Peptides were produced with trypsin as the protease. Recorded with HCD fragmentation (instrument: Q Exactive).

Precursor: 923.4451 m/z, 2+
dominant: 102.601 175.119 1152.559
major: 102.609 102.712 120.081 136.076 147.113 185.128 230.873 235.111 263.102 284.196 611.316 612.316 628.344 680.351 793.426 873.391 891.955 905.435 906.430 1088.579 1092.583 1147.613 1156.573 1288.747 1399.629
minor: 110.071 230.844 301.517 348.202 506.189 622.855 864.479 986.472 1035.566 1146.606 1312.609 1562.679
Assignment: IAVYSC(+57.02)PFDGMITE(+14.02)TK
Confidence: very low
Alternatives: IAVYSC(+57.02)PFD(+14.02)GMITETK (very low)
Too few site-determining ions to place the modification firmly.
Measured neutral mass: 1844.876 Da
Fragment matches, taking the likeliest candidate: 1152.559 y10, 136.076 imm Y, 185.128 b2, 284.196 b3, 147.113 y1, 120.081 imm F, 1399.629 y12, 1562.679 y13, 1312.609 y11